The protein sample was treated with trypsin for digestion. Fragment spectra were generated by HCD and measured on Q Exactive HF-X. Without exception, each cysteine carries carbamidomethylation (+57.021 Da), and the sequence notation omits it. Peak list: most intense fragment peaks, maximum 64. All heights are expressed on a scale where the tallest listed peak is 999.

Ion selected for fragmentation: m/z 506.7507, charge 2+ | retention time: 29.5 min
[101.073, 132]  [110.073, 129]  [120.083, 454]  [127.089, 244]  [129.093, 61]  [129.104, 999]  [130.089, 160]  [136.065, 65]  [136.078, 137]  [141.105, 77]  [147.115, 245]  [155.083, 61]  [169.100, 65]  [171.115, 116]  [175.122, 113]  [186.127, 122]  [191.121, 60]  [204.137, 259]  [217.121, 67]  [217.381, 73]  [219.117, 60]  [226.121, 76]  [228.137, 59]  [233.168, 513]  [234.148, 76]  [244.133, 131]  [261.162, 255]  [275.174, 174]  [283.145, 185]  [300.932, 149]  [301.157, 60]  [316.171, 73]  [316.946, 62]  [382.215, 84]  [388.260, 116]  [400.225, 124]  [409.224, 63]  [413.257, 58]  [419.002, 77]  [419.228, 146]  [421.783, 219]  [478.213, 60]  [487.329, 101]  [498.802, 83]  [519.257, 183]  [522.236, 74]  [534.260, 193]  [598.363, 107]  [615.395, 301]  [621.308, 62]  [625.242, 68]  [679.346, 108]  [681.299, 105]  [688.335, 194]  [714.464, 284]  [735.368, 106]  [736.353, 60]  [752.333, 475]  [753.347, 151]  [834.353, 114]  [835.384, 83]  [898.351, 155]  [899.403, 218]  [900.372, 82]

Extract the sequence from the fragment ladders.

The neutral mass calculated from the precursor m/z 506.7507 and charge 2+ is 1011.487 Da.

We read the y series from the C-terminus, starting from water plus a proton (19.018):
y1 147.115: +128.097 = K
y 419.228: +272.113 = a gap, not read here
y 534.260: +115.032 = perhaps D
y 681.299: +147.039 = M(+15.99)
y 899.403: +218.104 = maybe A + F; order not shown
Difference between MH+ and the last y ion: 113.09 = L/I

Starting from a proton (1.007), the b series reads from the N-terminus:
b2 261.162: +260.155 = maybe F + L/I; order not shown
b 752.333: +491.171 = a gap, not read here
Mass difference, last b ion to MH+ minus H2O: 242.15 = maybe K + N; order not shown

Between the cleavages of b 261.162 and y 899.403, by the precursor mass: 147.06 = F
Between the cleavages of b 261.162 and y 681.299, by the precursor mass: 71.04 = A
Between the cleavages of b 752.333 and y 419.228, by the precursor mass: 158.06 = maybe A + S, or G + T; order not shown
Between the cleavages of b 752.333 and y 147.115, by the precursor mass: 114.05 = N

Combined: LFAM[Oxidation][115.032][158.06]NK. These steps give only the mass of each gap. Each L may be isoleucine.

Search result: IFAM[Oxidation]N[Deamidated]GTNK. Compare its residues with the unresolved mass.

The gap of 115.032 is N[Deamidated], calculated 115.027.
The gap of 158.06 is GT, calculated 158.069.
The whole peptide comes to 1011.470 Da, against 1011.487 measured.

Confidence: fairly high, 90%
Also possible: IFAM[Oxidation]NGTN[Deamidated]K: very low, 5%
Ions assigned (first sequence):
y1-H2O: 129.104
a2: 233.168
b7: 752.333
imm. F: 120.083
b2: 261.162
y1: 147.115
y8: 899.403
y7-CH4SO: 688.335
y5: 534.260
y1-NH3: 130.089
y4: 419.228
y2-NH3: 244.133
y6: 681.299